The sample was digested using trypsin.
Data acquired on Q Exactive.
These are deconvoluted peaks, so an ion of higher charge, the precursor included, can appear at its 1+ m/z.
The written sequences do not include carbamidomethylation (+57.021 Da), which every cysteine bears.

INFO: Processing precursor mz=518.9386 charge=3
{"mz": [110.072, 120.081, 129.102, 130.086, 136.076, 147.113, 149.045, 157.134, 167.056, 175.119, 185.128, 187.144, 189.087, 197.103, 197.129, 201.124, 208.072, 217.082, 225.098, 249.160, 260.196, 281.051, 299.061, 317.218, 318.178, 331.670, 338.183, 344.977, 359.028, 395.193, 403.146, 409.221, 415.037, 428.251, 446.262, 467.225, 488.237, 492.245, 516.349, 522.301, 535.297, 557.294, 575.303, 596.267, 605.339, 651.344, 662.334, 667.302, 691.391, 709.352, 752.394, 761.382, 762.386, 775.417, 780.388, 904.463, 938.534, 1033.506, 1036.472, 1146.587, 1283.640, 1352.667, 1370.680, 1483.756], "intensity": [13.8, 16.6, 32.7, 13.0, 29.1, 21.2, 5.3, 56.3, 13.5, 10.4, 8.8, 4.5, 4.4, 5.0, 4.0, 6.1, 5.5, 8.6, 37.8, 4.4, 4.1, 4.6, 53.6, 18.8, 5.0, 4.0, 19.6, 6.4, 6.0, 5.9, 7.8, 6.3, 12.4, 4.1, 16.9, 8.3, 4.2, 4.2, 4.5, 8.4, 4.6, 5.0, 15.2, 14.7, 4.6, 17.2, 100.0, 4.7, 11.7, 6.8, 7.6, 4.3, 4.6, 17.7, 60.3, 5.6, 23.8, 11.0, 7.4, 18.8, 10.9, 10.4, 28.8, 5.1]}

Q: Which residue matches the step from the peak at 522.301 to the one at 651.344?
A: The step is 129.043; glutamate (E) has residue mass 129.043 and matches it.

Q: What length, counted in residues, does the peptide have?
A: Residue count: 14.

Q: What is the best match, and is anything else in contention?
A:
- AISHLEEISEEGIK (confidence 99%)

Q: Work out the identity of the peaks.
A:
- imm H, 110.072
- y1-H2O, 129.102
- y1-NH3, 130.086
- y1, 147.113
- a2, 157.134
- b2, 185.128
- int(SE-CO), 189.087
- int(SH-CO), 197.103
- int(IS), 201.124
- int(SE), 217.082
- int(SH), 225.098
- y2, 260.196
- y3, 317.218
- y6++, 331.670
- int(ISH), 338.183
- int(SEEG), 403.146
- b4, 409.221
- y4-H2O, 428.251
- y4, 446.262
- int(SHLE), 467.225
- b5, 522.301
- y5-H2O, 557.294
- y5, 575.303
- b6, 651.344
- y6, 662.334
- a7, 752.394
- b7-H2O, 762.386
- y7, 775.417
- b7, 780.388
- y8, 904.463
- y9, 1033.506
- y10, 1146.587
- y11, 1283.640
- y12-H2O, 1352.667
- y12, 1370.680
- y13, 1483.756

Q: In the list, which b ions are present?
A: b2, b4, b5, b6 and b7.

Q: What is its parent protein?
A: Probable imidazolonepropionase (amdhd1, A7RX26), residues 282 to 295.

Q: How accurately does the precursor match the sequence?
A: With a calculated m/z of 518.9385, the error comes to +0.2 ppm.